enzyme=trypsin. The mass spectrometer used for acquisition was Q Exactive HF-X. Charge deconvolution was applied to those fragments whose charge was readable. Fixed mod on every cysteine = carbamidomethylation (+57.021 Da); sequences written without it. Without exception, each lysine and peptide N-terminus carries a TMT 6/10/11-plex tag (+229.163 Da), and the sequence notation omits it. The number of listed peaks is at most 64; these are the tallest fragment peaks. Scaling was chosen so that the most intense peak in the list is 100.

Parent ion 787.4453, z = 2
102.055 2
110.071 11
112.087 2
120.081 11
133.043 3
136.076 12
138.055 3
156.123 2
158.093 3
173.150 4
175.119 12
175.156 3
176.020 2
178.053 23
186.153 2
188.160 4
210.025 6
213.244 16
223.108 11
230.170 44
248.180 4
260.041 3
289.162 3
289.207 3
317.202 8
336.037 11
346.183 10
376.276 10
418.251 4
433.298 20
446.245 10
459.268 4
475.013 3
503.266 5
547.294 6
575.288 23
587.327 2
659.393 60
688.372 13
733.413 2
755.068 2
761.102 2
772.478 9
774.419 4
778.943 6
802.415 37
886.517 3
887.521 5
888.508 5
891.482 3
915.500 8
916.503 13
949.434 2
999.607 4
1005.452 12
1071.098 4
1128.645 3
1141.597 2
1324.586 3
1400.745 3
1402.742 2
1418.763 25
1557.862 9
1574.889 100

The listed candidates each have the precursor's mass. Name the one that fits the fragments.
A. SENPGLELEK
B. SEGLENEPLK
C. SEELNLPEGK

Choose C, SEELNLPEGK. Matched b and y ions per candidate: 4 for A, 5 for B and 14 for C.

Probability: 99%
Peak assignments: 102.055: Imm-E; 230.170: whole tag; 289.207: a1; 317.202: b1; 376.276: y1; 418.251: a2; 433.298: y2; 446.245: b2; 547.294: a3; 575.288: b3; 659.393: y4; 688.372: b4; 772.478: y5; 774.419: a5; 802.415: b5; 886.517: y6; 915.500: b6; 999.607: y7; 1128.645: y8; 1141.597: b8